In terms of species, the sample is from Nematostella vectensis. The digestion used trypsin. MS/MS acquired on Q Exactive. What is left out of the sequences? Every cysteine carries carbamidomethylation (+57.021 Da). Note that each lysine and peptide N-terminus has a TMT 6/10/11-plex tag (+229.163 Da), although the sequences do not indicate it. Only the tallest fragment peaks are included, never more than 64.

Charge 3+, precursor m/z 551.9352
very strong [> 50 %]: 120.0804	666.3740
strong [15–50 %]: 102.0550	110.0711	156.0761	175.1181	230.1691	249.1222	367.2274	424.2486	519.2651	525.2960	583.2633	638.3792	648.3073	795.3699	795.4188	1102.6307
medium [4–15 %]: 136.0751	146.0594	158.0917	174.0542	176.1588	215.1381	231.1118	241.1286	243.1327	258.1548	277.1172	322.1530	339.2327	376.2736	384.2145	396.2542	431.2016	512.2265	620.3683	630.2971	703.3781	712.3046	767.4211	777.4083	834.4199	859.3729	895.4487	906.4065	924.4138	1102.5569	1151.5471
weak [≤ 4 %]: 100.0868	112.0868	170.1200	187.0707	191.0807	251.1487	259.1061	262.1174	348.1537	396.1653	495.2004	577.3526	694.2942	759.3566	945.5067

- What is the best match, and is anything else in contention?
  HGELEFEAW[+3.9949]M[+15.9949]R
Reliability: 90%
Alternative assignments: nothing close

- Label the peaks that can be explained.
  102.0550: Imm-E; 110.0711: Imm-H; 112.0868: Imm-R-NH3; 120.0804: Imm-F; 158.0917: y1-NH3; 175.1181: y1; 187.0707: GE internal; 215.1381: EL-CO internal; 230.1691: whole tag; 243.1327: EL internal; 249.1222: EF-CO internal; 258.1548: y2-CH4SO; 259.1061: EF-H2O internal; 262.1174: AW[+3.9949] internal; 277.1172: EF internal; 322.1530: y2; 339.2327: a1; 348.1537: FEA internal; 367.2274: b1; 396.2542: a2; 424.2486: b2; 495.2004: y3-NH3; 512.2265: y3; 519.2651: y4-CH4SO; 525.2960: a3; 583.2633: y4; 638.3792: a4; 648.3073: y5-CH4SO; 666.3740: b4; 694.2942: y5-H2O; 712.3046: y5; 767.4211: a5; 777.4083: b5-H2O; 795.3699: y6-CH4SO; 795.4188: b5; 859.3729: y6; 924.4138: y7-CH4SO